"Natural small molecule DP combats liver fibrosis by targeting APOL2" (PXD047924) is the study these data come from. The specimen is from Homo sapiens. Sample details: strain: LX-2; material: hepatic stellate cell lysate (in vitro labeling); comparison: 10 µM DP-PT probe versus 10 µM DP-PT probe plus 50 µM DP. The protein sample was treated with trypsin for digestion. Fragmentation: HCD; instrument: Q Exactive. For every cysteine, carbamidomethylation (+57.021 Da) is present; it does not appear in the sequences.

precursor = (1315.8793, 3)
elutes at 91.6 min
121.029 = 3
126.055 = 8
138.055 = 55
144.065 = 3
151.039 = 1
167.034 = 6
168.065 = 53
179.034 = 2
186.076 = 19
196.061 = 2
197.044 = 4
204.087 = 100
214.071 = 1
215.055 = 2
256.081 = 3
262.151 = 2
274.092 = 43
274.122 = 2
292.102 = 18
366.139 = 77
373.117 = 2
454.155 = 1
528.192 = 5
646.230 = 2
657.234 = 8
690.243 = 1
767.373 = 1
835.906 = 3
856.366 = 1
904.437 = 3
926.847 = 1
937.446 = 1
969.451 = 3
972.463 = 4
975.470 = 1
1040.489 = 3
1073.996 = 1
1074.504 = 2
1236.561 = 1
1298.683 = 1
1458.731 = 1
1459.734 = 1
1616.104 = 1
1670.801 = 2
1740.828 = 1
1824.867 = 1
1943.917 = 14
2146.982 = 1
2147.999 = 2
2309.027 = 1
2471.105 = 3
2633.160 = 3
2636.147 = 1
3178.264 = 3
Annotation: 262.151: y2, 274.122: b2, 646.230: b5, 856.366: b7, 969.451: b8, 1040.489: b9, 138.055: HexNAc fragment oxonium, 144.065: HexNAc fragment oxonium, 168.065: HexNAc-2H2O oxonium, 186.076: HexNAc-H2O oxonium, 204.087: HexNAc oxonium, 274.092: NeuAc-H2O oxonium, 292.102: NeuAc oxonium, 366.139: HexHexNAc oxonium, 528.192: Hex2HexNAc oxonium, 657.234: HexHexNAcNeuAc oxonium, 972.463: Y1^2, 1073.996: Y2^2, 1740.828: Y0, 1943.917: Y1, 2146.982: Y2, 2471.105: Y4, 2633.160: Y5, 373.117: internal CPD, 1074.504: Y2^2+i, 2147.999: Y2+i
Candidate peptides:
  LCPDCPLLAPLN(HexNAc4Hex5NeuAc2)DSR (0.90)
PTMs: an N-glycan of composition HexNAc4Hex5NeuAc2 on N12; Molecular formula: C157H257N27O85S2; Precursor error: +2.6 ppm; From protein: Alpha-2-HS-glycoprotein (AHSG, P12763); Taxon: Bos taurus; Precursor neutral mass: 3944.616 Da